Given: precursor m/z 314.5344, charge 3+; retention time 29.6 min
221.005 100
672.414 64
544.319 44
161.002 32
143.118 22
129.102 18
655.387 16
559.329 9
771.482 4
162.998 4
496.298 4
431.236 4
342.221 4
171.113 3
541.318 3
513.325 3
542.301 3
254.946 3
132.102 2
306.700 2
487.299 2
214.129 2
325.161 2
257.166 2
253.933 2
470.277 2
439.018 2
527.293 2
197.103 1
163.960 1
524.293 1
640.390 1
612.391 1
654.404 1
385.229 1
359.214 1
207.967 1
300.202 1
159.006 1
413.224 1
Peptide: VAVKGRQAL
Est. probability: 0.99
Modified residues: none
Formula: C41H76N14O11
Calculated monoisotopic mass: 940.5818 Da
Precursor error: -0.5 ppm
Matched intensity: 44%
Backbone bonds with an ion: 5 of 8
Taxon: Homo sapiens
Measured neutral mass: 940.581 Da
Stretches of unproven order: V1-A2, R6-A8
Fragment assignments: 132.10: y1 | 143.12: a2 | 171.11: b2 | 214.13: GR internal | 413.22: GRQA internal | 487.30: y4 | 527.29: y5-17 | 544.32: y5 | 655.39: y6-17 | 672.41: y6 | 771.48: y7

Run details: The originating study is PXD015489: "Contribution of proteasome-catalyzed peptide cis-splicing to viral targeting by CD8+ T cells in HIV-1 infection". The sample analysed here came from Homo sapiens. Sample conditions: strain: CD4.221 HLA-C*03:03 transfectant; material: B cell line cells; treatment: HIV-1 NL4-3 infection; extract: HLA class I-bound peptides (W6/32 immunoprecipitation). Proteolytic digestion was not part of the sample preparation. MS instrument: Orbitrap Fusion Lumos.